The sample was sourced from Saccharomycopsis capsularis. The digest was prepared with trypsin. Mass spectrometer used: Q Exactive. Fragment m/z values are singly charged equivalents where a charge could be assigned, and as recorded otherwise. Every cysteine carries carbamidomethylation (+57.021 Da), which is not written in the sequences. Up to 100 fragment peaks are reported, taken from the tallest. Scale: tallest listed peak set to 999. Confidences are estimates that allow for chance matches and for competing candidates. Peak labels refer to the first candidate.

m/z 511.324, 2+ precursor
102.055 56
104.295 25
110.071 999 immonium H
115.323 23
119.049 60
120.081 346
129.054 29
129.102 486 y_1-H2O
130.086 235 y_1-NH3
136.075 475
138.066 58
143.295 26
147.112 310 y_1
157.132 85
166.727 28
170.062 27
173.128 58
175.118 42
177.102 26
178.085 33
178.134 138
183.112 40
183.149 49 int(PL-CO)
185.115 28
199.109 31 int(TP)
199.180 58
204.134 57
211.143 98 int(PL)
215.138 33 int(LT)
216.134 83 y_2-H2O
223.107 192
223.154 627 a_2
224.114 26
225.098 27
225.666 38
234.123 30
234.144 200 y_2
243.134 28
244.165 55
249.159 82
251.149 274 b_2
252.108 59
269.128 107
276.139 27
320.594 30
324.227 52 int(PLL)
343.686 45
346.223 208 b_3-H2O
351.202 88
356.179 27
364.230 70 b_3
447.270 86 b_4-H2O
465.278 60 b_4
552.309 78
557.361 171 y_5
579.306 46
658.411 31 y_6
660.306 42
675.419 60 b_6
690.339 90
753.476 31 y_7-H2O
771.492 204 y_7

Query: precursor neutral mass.
1020.633 Da = 2 × (m/z − 1.00728).

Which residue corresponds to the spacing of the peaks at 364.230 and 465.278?
The interval measures 101.048 and matches threonine (T), residue mass 101.048.

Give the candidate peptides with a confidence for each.
HLLTPLLSK (confidence 0.99)

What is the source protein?
ATP-binding cassette transporter (DASC09_025340, A0AAV5QKR1, Saccharomycopsis crataegensis), residues 48 to 56.

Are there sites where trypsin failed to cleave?
No.